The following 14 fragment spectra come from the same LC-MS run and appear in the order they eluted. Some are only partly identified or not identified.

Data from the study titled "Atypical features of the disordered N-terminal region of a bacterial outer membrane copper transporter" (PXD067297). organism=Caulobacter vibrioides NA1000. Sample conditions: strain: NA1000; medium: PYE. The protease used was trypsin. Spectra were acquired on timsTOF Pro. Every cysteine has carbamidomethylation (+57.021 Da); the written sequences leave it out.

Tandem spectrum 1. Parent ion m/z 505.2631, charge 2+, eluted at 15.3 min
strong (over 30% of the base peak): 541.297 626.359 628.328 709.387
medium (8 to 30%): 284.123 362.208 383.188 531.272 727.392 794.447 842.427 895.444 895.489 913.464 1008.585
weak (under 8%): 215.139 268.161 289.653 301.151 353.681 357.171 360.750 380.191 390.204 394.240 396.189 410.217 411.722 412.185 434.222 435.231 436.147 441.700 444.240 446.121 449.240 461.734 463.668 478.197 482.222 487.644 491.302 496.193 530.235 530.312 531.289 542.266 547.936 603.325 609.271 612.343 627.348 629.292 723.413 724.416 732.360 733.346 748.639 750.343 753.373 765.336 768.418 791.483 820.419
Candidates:
1. ATQPAPPKAE - weak
Precursor neutral mass: 1008.512 Da
Peak assignments:
ion	m/z
y4+	444.24
y5+	541.30
y6+	612.34
y7+	709.39
b3+	301.15
y8-NH3+	820.42
y8-H2O++	410.22
b3-NH3+	284.12
b4-H2O+	380.19

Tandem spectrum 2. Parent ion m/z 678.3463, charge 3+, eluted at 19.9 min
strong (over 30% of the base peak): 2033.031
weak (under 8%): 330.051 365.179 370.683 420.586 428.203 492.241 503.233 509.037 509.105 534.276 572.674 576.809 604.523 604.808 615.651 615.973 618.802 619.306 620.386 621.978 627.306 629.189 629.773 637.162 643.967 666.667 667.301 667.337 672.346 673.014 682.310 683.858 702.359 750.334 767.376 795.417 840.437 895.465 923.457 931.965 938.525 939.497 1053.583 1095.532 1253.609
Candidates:
1. GLQGHHHSQLGTIAYNTAK - strong
Modifications: none
Precursor error: -3.3 ppm
Share of listed intensity explained: 70%
Precursor neutral mass: 2032.017 Da
Peak assignments:
ion	m/z
y6+	667.34
y13++	702.36
y17++	931.97
b7+	767.38
b10+	1095.53
b12+	1253.61
b12++	627.31
b13++	683.86
y17-NH3++	923.46
b7-NH3+	750.33
b12-NH3++	618.80
precursor-H2O+++	672.35
precursor+	2033.03
b12-NH3++ iso1	619.31

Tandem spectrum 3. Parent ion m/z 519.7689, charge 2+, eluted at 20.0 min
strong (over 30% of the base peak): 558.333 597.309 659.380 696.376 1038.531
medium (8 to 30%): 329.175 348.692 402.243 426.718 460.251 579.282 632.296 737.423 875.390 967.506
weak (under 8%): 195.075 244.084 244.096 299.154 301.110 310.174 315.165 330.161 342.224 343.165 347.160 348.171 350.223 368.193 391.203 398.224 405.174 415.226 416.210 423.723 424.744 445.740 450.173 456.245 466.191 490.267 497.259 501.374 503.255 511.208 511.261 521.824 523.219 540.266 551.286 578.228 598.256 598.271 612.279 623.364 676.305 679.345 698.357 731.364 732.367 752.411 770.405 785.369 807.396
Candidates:
1. AGDVVHLDGR - very strong
Modifications: none
Precursor error: -2.1 ppm
Share of listed intensity explained: 48%
Precursor neutral mass: 1037.523 Da
Peak assignments:
ion	m/z
y4+	460.25
y5+	597.31
y5++	299.15
y6+	696.38
y6++	348.69
y7++	398.22
y9+	967.51
b3+	244.10
b4+	343.17
b6+	579.28
b8+	807.40
y6-NH3+	679.35
a4+	315.17
precursor-NH3++	511.26
precursor+	1038.53

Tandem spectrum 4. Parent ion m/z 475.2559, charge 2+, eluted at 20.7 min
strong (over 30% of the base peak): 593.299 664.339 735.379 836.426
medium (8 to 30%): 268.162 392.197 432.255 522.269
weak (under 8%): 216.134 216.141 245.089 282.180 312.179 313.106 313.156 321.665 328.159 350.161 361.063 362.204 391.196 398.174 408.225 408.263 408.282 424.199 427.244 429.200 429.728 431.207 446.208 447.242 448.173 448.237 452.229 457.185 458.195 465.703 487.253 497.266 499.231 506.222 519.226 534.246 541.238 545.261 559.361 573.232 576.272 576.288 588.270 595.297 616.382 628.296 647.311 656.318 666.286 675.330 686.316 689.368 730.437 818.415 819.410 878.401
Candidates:
1. LTAAANFNK - very strong
Modifications: none
Precursor error: -5.9 ppm
Share of listed intensity explained: 57%
Precursor neutral mass: 948.497 Da
Peak assignments:
ion	m/z
y3+	408.23
y4+	522.27
y5+	593.30
y6+	664.34
y7+	735.38
y8+	836.43
b7+	689.37
y3-NH3+	391.20
y5-NH3+	576.27
y6-NH3+	647.31
y8-H2O+	818.42
y8-NH3+	819.41
b3-H2O+	268.16
internal-AAAN	328.16

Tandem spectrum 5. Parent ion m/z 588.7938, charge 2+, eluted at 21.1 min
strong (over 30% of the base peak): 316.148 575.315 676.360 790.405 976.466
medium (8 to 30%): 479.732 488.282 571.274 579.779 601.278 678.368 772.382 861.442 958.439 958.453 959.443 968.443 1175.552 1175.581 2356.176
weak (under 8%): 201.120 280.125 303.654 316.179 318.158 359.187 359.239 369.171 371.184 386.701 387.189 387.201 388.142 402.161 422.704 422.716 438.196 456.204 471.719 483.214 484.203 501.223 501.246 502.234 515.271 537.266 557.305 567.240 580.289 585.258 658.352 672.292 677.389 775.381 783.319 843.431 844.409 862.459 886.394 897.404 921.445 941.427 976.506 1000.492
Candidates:
1. SLDANTSEAIR - very strong
Modifications: none
Precursor error: -4.4 ppm
Share of listed intensity explained: 67%
Precursor neutral mass: 1175.573 Da
Peak assignments:
ion	m/z
y3+	359.24
y4+	488.28
y5+	575.32
y6+	676.36
y7+	790.41
y8+	861.44
y9+	976.47
b2+	201.12
b3+	316.15
b4+	387.19
b5+	501.22
y5-H2O+	557.31
y6-H2O+	658.35
y7-H2O++	386.70
y8-H2O+	843.43
y8-NH3+	844.41
y8-NH3++	422.72
y9-H2O+	958.45
y9-NH3+	959.44
y9-H2O++	479.73
b4-H2O+	369.17
b5-H2O+	483.21
b5-NH3+	484.20
b6-NH3+	585.26
precursor-NH3++	580.29
internal-DANT	402.16

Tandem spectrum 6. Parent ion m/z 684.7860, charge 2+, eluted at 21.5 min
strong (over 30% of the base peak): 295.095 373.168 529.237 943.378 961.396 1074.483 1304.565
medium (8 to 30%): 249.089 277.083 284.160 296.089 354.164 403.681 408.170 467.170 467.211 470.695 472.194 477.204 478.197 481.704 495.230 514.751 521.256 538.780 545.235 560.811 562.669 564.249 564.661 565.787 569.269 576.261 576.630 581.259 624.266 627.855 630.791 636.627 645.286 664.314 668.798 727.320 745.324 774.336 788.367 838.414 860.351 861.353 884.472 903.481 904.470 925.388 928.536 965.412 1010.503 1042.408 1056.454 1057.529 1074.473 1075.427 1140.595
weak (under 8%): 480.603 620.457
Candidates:
1. HGQTASYDTLM[Oxidation]E - moderate
Precursor neutral mass: 1367.557 Da
Peak assignments:
ion	m/z
y2+	295.10
b5+	495.23
b7+	745.32
b7++	373.17
b8+	860.35
b9+	961.40
b10+	1074.48
y2-H2O+	277.08
b6-H2O+	564.25
b7-H2O+	727.32
b9-H2O++	472.19
b10-NH3++	529.24
internal-DTLM[Oxidation]	477.20

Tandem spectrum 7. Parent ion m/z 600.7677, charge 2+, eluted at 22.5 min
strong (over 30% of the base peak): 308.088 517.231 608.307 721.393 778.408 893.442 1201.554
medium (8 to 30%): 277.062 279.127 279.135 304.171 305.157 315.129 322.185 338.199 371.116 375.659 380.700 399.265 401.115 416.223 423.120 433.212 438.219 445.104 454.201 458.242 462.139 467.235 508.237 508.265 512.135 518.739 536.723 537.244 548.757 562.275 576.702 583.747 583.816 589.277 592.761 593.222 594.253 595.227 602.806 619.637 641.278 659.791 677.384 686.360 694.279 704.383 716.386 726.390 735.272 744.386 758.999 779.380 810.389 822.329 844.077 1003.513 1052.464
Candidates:
1. HALGAGTLGDCE - very strong
Modifications: only the fixed ones
Precursor error: -2.7 ppm
Share of listed intensity explained: 36%
Precursor neutral mass: 1199.521 Da
Peak assignments:
ion	m/z
y2+	308.09
y3+	423.12
y5+	593.22
y6+	694.28
y8+	822.33
b3+	322.19
b7+	608.31
b8+	721.39
b9+	778.41
b10+	893.44
b3-H2O+	304.17
b9-H2O++	380.70
b10-H2O++	438.22

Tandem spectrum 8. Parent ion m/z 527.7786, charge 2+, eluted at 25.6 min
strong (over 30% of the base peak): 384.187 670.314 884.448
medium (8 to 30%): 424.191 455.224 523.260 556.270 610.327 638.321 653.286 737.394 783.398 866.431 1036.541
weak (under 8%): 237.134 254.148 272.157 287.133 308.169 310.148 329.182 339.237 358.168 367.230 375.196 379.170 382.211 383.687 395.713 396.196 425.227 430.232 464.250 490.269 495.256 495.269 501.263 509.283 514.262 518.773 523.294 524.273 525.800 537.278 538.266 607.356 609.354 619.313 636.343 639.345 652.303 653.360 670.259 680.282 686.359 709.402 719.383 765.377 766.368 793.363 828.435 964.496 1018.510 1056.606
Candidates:
1. GITINTAHVE - very strong
Modifications: none
Precursor error: -2.7 ppm
Share of listed intensity explained: 68%
Precursor neutral mass: 1053.543 Da
Peak assignments:
ion	m/z
y3+	384.19
y4+	455.22
y5+	556.27
y6+	670.31
y7+	783.40
y8+	884.45
b3+	272.16
y5-H2O+	538.27
y6-H2O+	652.30
y6-NH3+	653.29
y7-NH3+	766.37
y7-NH3++	383.69
y8-H2O+	866.43
b3-H2O+	254.15
b4-H2O+	367.23
b7-H2O+	653.36
b8-H2O++	395.71
precursor-H2O++	518.77
internal-HV	237.13
internal-NTA	287.13
internal-AHV	308.17
internal-TAH	310.15
internal-TIN	329.18
internal-NTAH	424.19
internal-TINT	430.23

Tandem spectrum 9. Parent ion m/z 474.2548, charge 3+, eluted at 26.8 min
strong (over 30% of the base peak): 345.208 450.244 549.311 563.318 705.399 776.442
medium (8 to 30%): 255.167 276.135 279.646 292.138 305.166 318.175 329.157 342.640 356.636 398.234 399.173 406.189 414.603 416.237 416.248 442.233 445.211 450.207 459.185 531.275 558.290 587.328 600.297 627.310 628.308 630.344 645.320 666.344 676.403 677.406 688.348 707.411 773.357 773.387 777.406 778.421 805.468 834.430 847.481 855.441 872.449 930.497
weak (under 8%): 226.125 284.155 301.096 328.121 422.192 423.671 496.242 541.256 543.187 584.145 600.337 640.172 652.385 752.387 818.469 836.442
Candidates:
1. KSDNLSAGVVFQR - very strong
Modifications: none
Precursor error: -3.1 ppm
Share of listed intensity explained: 34%
Precursor neutral mass: 1419.743 Da
Peak assignments:
ion	m/z
y3+	450.24
y4+	549.31
y6+	705.40
y7+	776.44
b4+	445.21
b5+	558.29
b5++	279.65
b6+	645.32
b8+	773.39
b9+	872.45
b5-NH3+	541.26
b6-H2O+	627.31

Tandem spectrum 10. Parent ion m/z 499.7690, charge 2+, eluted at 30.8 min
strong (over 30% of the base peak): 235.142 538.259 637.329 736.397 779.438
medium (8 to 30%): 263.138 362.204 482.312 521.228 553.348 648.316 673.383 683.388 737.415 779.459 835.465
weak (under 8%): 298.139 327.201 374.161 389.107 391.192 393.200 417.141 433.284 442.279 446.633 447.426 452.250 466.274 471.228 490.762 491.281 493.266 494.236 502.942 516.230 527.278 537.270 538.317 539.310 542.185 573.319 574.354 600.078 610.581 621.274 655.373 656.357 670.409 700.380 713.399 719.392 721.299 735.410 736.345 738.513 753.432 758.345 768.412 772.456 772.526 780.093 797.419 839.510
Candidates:
1. YVVVFTDR - very strong
Modifications: none
Precursor error: +0.2 ppm
Share of listed intensity explained: 50%
Precursor neutral mass: 997.523 Da
Peak assignments:
ion	m/z
y3+	391.19
y4+	538.26
y5+	637.33
y6+	736.40
y7+	835.47
b2+	263.14
b3+	362.20
a2+	235.14
precursor-H2O++	490.76

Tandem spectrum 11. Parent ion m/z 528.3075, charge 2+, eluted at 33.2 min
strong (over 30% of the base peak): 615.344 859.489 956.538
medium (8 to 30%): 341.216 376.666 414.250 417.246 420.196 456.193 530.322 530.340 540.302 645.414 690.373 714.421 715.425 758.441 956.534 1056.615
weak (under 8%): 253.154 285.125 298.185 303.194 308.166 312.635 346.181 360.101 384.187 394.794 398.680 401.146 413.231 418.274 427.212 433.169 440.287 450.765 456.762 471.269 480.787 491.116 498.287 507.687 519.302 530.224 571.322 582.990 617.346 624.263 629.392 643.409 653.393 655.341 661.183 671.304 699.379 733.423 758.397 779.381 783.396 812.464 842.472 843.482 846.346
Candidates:
1. VPTDLIIRE - very strong
Modifications: none
Precursor error: -1.7 ppm
Share of listed intensity explained: 41%
Precursor neutral mass: 1054.600 Da
Peak assignments:
ion	m/z
y3+	417.25
y4+	530.32
y5+	643.41
y6+	758.44
y7+	859.49
y8+	956.54
y7-NH3+	842.47
precursor-H2O++	519.30
internal-PTDLI	540.30
y7-NH3+ iso1	843.48

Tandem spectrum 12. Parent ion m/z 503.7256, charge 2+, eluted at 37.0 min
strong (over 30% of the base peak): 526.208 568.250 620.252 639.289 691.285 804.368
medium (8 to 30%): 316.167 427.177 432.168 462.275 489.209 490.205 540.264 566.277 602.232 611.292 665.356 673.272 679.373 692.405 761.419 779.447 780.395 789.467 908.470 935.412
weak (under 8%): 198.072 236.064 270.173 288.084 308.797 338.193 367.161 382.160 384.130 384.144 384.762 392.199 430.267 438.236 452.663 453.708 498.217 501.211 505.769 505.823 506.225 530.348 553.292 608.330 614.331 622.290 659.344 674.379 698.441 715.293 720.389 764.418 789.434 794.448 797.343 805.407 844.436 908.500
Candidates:
1. AMLAMDHAF - very strong
Modifications: none
Precursor error: -4.5 ppm
Share of listed intensity explained: 36%
Precursor neutral mass: 1005.437 Da
Peak assignments:
ion	m/z
y4+	489.21
y5+	620.25
y6+	691.29
y7+	804.37
y8+	935.41
b3+	316.17
y5-H2O+	602.23
y6-H2O+	673.27
internal-MDH	384.13

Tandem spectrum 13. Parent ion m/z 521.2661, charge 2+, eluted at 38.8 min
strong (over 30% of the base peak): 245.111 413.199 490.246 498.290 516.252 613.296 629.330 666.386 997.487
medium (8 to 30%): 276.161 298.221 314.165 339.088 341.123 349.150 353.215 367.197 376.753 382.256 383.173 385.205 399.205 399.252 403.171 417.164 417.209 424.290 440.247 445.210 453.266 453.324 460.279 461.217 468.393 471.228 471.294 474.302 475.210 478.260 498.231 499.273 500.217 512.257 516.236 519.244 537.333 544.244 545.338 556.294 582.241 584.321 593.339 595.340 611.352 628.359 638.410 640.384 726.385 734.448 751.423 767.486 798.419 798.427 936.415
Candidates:
1. LALAEMPAPE - weak
Precursor neutral mass: 1040.518 Da
Peak assignments:
ion	m/z
y2+	245.11
y4+	413.20
y5+	544.24
b5+	498.29
b6+	629.33
b7+	726.39
precursor-H2O++	512.26
internal-ALAE	385.21
internal-LAEM	445.21

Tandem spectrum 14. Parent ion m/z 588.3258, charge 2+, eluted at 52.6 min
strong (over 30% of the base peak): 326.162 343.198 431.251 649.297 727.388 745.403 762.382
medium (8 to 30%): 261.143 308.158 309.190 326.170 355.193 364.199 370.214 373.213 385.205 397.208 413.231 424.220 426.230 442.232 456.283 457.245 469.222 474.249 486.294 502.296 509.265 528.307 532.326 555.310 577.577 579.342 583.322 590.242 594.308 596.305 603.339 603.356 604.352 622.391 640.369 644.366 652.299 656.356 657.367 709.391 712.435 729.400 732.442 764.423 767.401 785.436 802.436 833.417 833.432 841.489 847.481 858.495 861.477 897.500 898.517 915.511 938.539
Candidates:
1. SALTSLTAIGLE - very strong
Modifications: none
Precursor error: -6.3 ppm
Share of listed intensity explained: 29%
Precursor neutral mass: 1174.637 Da
Peak assignments:
ion	m/z
y2+	261.14
y4+	431.25
y5+	502.30
y6+	603.34
b4+	373.21
b8+	745.40
b9+	858.50
b10+	915.51
y8-H2O+	785.44
b4-H2O+	355.19
b5-H2O+	442.23
b6-H2O+	555.31
b7-H2O+	656.36
b8-H2O+	727.39
b10-H2O+	897.50
internal-TAIG	343.20